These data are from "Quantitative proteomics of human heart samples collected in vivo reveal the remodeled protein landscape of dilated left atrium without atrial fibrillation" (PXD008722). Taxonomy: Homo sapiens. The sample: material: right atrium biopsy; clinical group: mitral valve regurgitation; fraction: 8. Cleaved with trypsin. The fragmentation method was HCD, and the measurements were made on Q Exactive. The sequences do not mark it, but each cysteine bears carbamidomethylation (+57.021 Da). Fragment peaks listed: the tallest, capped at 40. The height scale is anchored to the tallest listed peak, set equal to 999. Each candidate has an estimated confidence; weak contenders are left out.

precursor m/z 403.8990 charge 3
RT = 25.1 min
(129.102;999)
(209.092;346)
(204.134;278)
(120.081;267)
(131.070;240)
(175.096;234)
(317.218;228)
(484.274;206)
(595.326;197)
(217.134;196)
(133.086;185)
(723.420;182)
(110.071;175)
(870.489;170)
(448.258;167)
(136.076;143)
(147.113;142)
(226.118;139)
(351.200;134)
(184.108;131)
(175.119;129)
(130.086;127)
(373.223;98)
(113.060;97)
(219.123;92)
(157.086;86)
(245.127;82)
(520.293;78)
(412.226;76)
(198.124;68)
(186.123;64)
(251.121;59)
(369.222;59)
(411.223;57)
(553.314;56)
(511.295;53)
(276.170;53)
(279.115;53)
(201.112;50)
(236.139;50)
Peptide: NKPFKFMLGK - 99%
Modified residues: none | Theoretical neutral mass: 1208.6740 Da | Mass error: +1.0 ppm | Intensity explained: 53% | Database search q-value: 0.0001 | Precursor neutral mass: 1208.675 Da | Order not fixed by the main ion series: N1-K2
Matched peaks: y(1) at 147.11, y(2) at 204.13, y(3) at 317.22, y(4) at 448.26, y(5) at 595.33, y(6) at 723.42, y(7) at 870.49, y(8)(2+) at 484.27, y(1)-H2O at 129.10, y(1)-NH3 at 130.09, y(2)-H2O at 186.12, b(2)-NH3 at 226.12, KPF internal at 373.22, PFKF internal at 520.29, imm(F) at 120.08